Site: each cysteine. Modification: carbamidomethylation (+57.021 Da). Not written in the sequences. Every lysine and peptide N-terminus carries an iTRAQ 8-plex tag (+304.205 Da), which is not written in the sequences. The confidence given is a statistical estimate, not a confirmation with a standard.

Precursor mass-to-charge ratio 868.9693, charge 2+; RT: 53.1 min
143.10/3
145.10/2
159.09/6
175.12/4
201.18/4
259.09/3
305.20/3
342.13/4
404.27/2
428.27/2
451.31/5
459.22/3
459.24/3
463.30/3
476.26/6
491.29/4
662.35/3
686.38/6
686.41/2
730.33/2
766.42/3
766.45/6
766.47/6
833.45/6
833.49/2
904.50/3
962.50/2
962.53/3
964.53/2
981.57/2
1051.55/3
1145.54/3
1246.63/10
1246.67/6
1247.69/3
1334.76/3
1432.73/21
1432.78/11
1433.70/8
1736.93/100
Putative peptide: WGNIEFPLPFGR (firm, 99%)
PTMs: only the fixed ones
Chemical formula: C77[13C]7H121N20[15N]O19
Mass error: -6.5 ppm
Share of listed intensity explained: 55%
Backbone bonds with an ion: 7 of 11
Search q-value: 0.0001
Precursor neutral mass: 1735.924 Da
Residues the ladder does not order: G2-N3, P7-L8, P9-G11
Ions assigned: 175.12 y1, 476.26 y4, 686.41 y6, 833.45 y7, 962.50 y8, 1246.67 y11, 491.29 b1, 662.35 b3, 904.50 b5, 1051.55 b6, 459.24 y4-NH3, 463.30 a1, 1736.93 p, 159.09 W immonium

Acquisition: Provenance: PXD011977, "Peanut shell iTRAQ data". Taxonomy: Arachis hypogaea. Conditions of this sample: run type: fraction series; material: shell; extract: high-pH reversed-phase peptide fraction; itraq channels: mixed treatment conditions. Digested with trypsin. The mass spectrometer was TripleTOF 5600.